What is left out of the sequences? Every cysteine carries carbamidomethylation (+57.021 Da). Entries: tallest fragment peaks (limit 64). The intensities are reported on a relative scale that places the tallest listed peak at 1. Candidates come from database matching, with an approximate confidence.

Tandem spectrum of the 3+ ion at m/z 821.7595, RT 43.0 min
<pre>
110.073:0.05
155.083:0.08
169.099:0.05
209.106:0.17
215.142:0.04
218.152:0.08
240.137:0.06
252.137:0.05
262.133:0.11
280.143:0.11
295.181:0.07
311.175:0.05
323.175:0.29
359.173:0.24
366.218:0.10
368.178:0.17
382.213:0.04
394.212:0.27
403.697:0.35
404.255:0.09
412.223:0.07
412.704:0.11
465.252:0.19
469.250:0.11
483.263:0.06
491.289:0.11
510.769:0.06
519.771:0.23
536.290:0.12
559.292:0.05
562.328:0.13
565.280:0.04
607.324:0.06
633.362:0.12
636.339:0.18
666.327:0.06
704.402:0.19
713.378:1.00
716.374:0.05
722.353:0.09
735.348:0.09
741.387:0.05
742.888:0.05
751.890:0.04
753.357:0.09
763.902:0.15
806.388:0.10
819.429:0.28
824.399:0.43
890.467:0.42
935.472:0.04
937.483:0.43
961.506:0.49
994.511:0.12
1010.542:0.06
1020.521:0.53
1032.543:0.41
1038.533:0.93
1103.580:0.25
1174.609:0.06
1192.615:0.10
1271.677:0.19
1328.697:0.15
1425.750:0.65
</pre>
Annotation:
218.152 y2
404.255 y4
491.289 y5
562.328 y6
633.362 y7
704.402 y8
819.429 y9
890.467 y10
961.506 y11
1032.543 y12
1103.580 y13
1174.609 y14
1271.677 y15
636.339 y15^2
1328.697 y16
1425.750 y17
713.378 y17^2
763.902 y18^2
209.106 b2
280.143 b3
565.280 b6
666.327 b7
753.357 b8
824.399 b9
412.704 b9^2
937.483 b10
469.250 b10^2
1038.533 b11
519.771 b11^2
1192.615 b13
716.374 b16^2
751.890 b17^2
262.133 b3-H2O
735.348 b8-H2O
368.178 b8-H2O^2
806.388 b9-H2O
403.697 b9-H2O^2
1020.521 b11-H2O
510.769 b11-H2O^2
559.292 b12-H2O^2
742.888 b17-H2O^2
1010.542 a11
155.083 internal PG
169.099 internal AP
215.142 internal LT
240.137 internal AAP
252.137 internal PGP
311.175 internal PAAA
323.175 internal PGPA
382.213 internal PAAAA
394.212 internal PGPAA
465.252 internal PGPAAA
110.073 imm. H
Putative peptide: HAAPSTTSALTPGPAAAAADAAASSVAK
How sure: 99%
Runners-up: -
Explained intensity: 91%
Cleavages seen: 22 of 27
Source protein: Vascular endothelial growth factor B (VEGFB, P49765)
Location: 177-204
Measured neutral mass: 2462.257 Da
Stretches of unproven order: H1-A2, P4-T6, S25-V26, A27-K28

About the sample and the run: Sample from Homo sapiens. Fragment ions were generated by HCD.